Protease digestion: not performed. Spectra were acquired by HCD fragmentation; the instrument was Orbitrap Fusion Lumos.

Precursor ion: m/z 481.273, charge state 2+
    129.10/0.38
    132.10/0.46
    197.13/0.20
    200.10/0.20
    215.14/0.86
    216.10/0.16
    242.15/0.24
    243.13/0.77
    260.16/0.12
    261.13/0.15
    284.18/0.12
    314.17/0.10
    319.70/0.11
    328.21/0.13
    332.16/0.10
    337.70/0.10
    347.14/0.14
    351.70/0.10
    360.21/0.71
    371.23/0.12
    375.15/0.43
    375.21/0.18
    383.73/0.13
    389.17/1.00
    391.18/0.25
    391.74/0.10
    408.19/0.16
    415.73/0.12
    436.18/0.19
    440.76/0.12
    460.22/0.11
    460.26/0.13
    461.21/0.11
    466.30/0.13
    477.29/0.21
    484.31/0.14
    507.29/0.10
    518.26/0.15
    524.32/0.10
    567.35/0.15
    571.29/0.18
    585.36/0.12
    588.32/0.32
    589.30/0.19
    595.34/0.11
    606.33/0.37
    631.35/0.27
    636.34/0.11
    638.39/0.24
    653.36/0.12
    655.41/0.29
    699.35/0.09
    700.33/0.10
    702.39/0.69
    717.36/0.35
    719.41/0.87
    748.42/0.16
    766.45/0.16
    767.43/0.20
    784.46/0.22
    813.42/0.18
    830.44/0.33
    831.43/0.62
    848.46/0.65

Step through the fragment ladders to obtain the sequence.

Precursor m/z 481.273 at 2+ works out to 960.531 Da neutral mass.

y series from the C-terminal end, starting value H2O + H+ (19.018):
y1 132.10: +113.08 = L/I
y2 260.16: +128.06 = Q
y? 719.41: +459.25 = a gap, left open
y? 848.46: +129.05 = E
MH+ exceeds the last y ion by 113.08, corresponding to L/I

b ions in order from the N-terminus, measured from a proton (1.007):
b2 243.13: +242.12 = perhaps E + L/I, or K + N (order unknown)
b3 371.23: +128.10 = K
b4 484.31: +113.08 = L/I
b5 631.35: +147.04 = M(+15.99)
b6 702.39: +71.04 = A
b7 830.44: +128.05 = Q
What is left from the last b ion to MH+ less water: 113.09 = L/I

Assigned peptide IEKIM(+15.99)AQI, theoretical mass 960.531 Da. The steps do not tell L from I, so the letters chosen there are not shown by the ladders.

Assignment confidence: 99%
What each peak is:
- 132.10: y1
- 200.10: int AQ
- 215.14: a2
- 242.15: y2-H2O
- 243.13: b2
- 260.16: y2
- 261.13: int IM(+15.99)
- 314.17: y3-NH3
- 328.21: y6-CH4SO++
- 332.16: int IM(+15.99)A
- 347.14: int M(+15.99)AQ
- 351.70: b6++
- 360.21: y6++
- 371.23: b3
- 415.73: b7++
- 460.22: y4-H2O
- 460.26: int KIM(+15.99)A
- 461.21: y4-NH3
- 466.30: b4-H2O
- 484.31: b4
- 518.26: int EKIM(+15.99)
- 567.35: b5-CH4SO
- 631.35: b5
- 638.39: b6-CH4SO
- 655.41: y6-CH4SO
- 702.39: b6
- 719.41: y6
- 766.45: b7-CH4SO
- 784.46: y7-CH4SO
- 813.42: b7-NH3
- 830.44: b7
- 831.43: y7-NH3
- 848.46: y7